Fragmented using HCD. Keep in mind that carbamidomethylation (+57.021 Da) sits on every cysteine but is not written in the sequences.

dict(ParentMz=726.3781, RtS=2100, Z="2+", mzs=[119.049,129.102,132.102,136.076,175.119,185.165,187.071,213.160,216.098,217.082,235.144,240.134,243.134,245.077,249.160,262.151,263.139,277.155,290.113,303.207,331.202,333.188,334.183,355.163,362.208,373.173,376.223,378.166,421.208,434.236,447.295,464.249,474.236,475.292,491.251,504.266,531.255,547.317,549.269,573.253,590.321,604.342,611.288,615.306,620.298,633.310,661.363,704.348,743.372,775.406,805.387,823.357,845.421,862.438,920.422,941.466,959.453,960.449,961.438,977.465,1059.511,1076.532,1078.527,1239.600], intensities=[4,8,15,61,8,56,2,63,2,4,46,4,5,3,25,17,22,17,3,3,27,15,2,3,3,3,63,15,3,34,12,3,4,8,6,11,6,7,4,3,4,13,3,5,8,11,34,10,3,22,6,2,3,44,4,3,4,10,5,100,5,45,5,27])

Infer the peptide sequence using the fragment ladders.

Precursor m/z 726.3781 at 2+ works out to 1450.742 Da neutral mass.

Take water plus a proton (19.018) as the start and read the y series from the C-terminus:
y1 175.119: +156.101 = R
y2 262.151: +87.032 = S
y3 333.188: +71.037 = A
y4 434.236: +101.048 = T
y5 547.317: +113.081 = L/I
y6 604.342: +57.025 = G
y7 661.363: +57.021 = G
y8 775.406: +114.043 = N
y9 862.438: +87.032 = S
y10 977.465: +115.027 = D
y11 1076.532: +99.067 = V
y12 1239.600: +163.068 = Y
Spacing between the final y ion and MH+: 212.15 = possibly L/I + V (order not shown)

Series: b; read from: N-terminus; start: a proton (1.007):
b2 213.160: +212.153 = possibly L/I + V (order not shown)
b3 376.223: +163.063 = Y
b4 475.292: +99.069 = V
b5 590.321: +115.029 = D

What the steps support is {212.153}YVDSNGGLTASR; they leave the rest open. Mass does not tell L from I, so L stands for either.

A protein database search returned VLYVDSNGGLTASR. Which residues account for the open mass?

- VL: calculated 212.152, observed 212.153
Peptide mass: 1450.742 Da (calculated).

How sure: very high, 99%
Peak annotations: 977.465 is y10 | 376.223 is b3 | 213.160 is b2 | 136.076 is immonium Y | 185.165 is a2 | 235.144 is int. YV-CO | 1076.532 is y11 | 862.438 is y9 | 661.363 is y7 | 434.236 is y4 | 1239.600 is y12 | 249.160 is int. LY-CO | 775.406 is y8 | 263.139 is int. YV | 262.151 is y2 | 277.155 is int. LY | 333.188 is y3 | 378.166 is int. YVD | 604.342 is y6 | 447.295 is a4 | 475.292 is b4 | 620.298 is y12²⁺ | 175.119 is y1 | 547.317 is y5 | 491.251 is int. LYVD | 1059.511 is y11-NH3 | 590.321 is b5 | 959.453 is y10-H2O